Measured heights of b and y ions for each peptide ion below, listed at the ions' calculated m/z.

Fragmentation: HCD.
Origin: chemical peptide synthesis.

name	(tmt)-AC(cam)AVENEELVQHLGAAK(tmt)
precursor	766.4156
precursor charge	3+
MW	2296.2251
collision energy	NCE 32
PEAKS
301.207/30 "b(1)" | 376.276/110 "y(1)" | 413.261/220 "y(6) 2+" | 447.313/160 "y(2)" | 461.238/30 "b(2)"
477.290/40 "y(7) 2+" | 518.350/120 "y(3)" | 526.824/40 "y(8) 2+" | 532.275/50 "b(3)" | 575.371/999 "y(4)"
583.366/40 "y(9) 2+" | 631.344/190 "b(4)" | 647.888/20 "y(10) 2+" | 688.456/490 "y(5)" | 760.386/200 "b(5)"
769.430/10 "y(12) 2+" | 805.396/210 "b(12) 2+" | 825.514/280 "y(6)" | 861.938/130 "b(13) 2+" | 874.429/80 "b(6)"
890.448/70 "b(14) 2+" | 925.967/40 "b(15) 2+" | 953.573/100 "y(7)" | 961.486/20 "b(16) 2+" | 999.020/10 "y(16) 2+"
1003.472/90 "b(7)" | 1052.641/40 "y(8)" | 1132.514/260 "b(8)" | 1165.725/10 "y(9)" | 1245.598/170 "b(9)"
1344.667/140 "b(10)" | 1472.725/130 "b(11)"

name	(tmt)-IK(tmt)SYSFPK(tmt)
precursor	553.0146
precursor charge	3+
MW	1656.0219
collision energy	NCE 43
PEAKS
237.168/110 "y(2) 2+" | 343.254/250 "b(1)" | 350.760/140 "b(2) 2+" | 376.276/340 "y(1)" | 394.276/190 "b(3) 2+"
473.328/999 "y(2)" | 475.807/200 "b(4) 2+" | 519.323/290 "b(5) 2+" | 592.858/70 "b(6) 2+" | 620.397/90 "y(3)"
657.895/80 "y(7) 2+" | 700.512/40 "b(2)" | 707.429/100 "y(4)" | 787.544/30 "b(3)" | 870.492/40 "y(5)"
950.608/40 "b(4)" | 957.524/50 "y(6)" | 1037.640/60 "b(5)" | 1184.708/20 "b(6)"

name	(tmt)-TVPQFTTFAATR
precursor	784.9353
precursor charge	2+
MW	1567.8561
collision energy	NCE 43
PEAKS
175.119/290 "y(1)" | 276.167/50 "y(2)" | 331.218/999 "b(1)" | 347.204/50 "y(3)" | 418.241/60 "y(4)"
430.286/420 "b(2)" | 565.309/50 "y(5)" | 655.398/210 "b(4)" | 666.357/50 "y(6)" | 767.405/50 "y(7)"
802.466/40 "b(5)" | 903.514/20 "b(6)" | 914.473/60 "y(8)" | 1004.561/20 "b(7)" | 1042.532/30 "y(9)"
1139.584/180 "y(10)" | 1238.653/20 "y(11)" | 1394.752/10 "b(11)"

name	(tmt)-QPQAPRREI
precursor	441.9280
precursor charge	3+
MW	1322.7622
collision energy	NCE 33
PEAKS
358.229/999 "b(1)" | 483.778/363 "y(8) 2+" | 583.340/454 "b(3)" | 654.377/272 "b(4)"

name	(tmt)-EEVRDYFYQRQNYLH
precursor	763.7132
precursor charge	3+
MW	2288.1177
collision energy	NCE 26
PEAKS
156.077/999 "y(1)" | 429.730/500 "b(5) 2+" | 488.255/500 "b(2)" | 674.326/166 "y(5)" | 901.442/500 "y(13) 2+"
1067.531/666 "b(14) 2+"

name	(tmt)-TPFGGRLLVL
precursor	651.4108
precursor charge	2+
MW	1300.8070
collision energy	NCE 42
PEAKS
132.102/40 "y(1)" | 231.170/200 "y(2)" | 331.218/879 "b(1)" | 423.245/350 "b(6) 2+" | 479.787/90 "b(7) 2+"
486.305/30 "y(9) 2+" | 536.329/150 "b(8) 2+" | 575.339/200 "b(3)" | 585.863/90 "b(9) 2+" | 613.440/30 "y(5)"
632.361/110 "b(4)" | 670.461/30 "y(6)" | 689.382/120 "b(5)" | 727.482/120 "y(7)" | 874.551/130 "y(8)"
971.604/999 "y(9)"

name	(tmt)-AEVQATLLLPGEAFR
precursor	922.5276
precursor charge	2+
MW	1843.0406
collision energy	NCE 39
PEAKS
175.119/380 "y(1)" | 301.207/420 "b(1)" | 322.187/60 "y(2)" | 393.224/340 "y(3)" | 430.250/999 "b(2)"
522.267/20 "y(4)" | 529.318/330 "b(3)" | 579.289/30 "y(5)" | 657.377/330 "b(4)" | 676.341/370 "y(6)"
728.414/190 "b(5)" | 789.425/100 "y(7)" | 829.462/220 "b(6)" | 902.509/90 "y(8)" | 942.546/180 "b(7)"
1015.594/70 "y(9)" | 1055.630/150 "b(8)" | 1116.641/90 "y(10)" | 1168.714/60 "b(9)" | 1187.678/110 "y(11)"
1315.737/80 "y(12)" | 1414.805/50 "y(13)" | 1543.848/20 "y(14)"

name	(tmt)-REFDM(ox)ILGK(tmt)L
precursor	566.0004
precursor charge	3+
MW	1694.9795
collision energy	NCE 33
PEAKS
258.161/40 "b(2) 2+" | 330.236/30 "y(4) 2+" | 331.695/10 "b(3) 2+" | 389.208/999 "b(4) 2+" | 462.726/190 "b(5) 2+"
489.360/60 "y(2)" | 519.268/140 "b(6) 2+" | 546.381/519 "y(3)" | 575.810/170 "b(7) 2+" | 604.321/20 "b(8) 2+"
659.465/270 "y(4)" | 772.549/50 "y(5)" | 777.409/30 "b(4)" | 919.585/80 "y(6)" | 924.445/10 "b(5)"
1037.529/10 "b(6)"

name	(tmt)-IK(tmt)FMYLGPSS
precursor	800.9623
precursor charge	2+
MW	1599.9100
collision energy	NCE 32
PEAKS
193.082/50 "y(2)" | 290.135/519 "y(3)" | 343.254/80 "b(1)" | 347.156/320 "y(4)" | 460.240/80 "y(5)"
571.346/949 "b(5) 2+" | 623.304/30 "y(6)" | 627.888/999 "b(6) 2+" | 656.399/989 "b(7) 2+" | 700.512/70 "b(2)"
704.925/40 "b(8) 2+" | 748.441/340 "b(9) 2+" | 847.581/60 "b(3)" | 978.621/110 "b(4)" | 1141.684/170 "b(5)"
1254.768/140 "b(6)" | 1258.670/30 "y(9)" | 1311.790/140 "b(7)"

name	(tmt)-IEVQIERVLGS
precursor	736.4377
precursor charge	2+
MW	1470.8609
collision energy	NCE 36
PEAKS
276.155/67 "y(3)" | 343.254/932 "b(1)" | 472.297/866 "b(2)" | 531.325/533 "y(5)" | 549.329/866 "b(7) 2+"
571.365/599 "b(3)" | 598.864/266 "b(8) 2+" | 655.406/333 "b(9) 2+" | 660.367/133 "y(6)" | 683.916/333 "b(10) 2+"
699.424/999 "b(4)" | 773.452/133 "y(7)" | 812.508/533 "b(5)" | 901.510/200 "y(8)" | 941.551/333 "b(6)"
1000.579/466 "y(9)" | 1129.621/666 "y(10)"

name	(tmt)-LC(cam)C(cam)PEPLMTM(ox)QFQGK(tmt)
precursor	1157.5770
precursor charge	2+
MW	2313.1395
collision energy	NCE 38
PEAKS
343.254/741 "b(1)" | 376.276/526 "y(1)" | 433.297/859 "y(2)" | 503.285/806 "b(2)" | 561.356/537 "y(3)"
663.316/838 "b(3)" | 708.424/408 "y(4)" | 713.375/43 "y(10) 2+" | 760.368/86 "b(4)" | 836.483/258 "y(5)"
889.411/999 "b(5)" | 986.464/140 "b(6)" | 1099.548/430 "b(7)" | 1230.588/215 "b(8)" | 1331.636/97 "b(9)"
1425.743/64 "y(10)"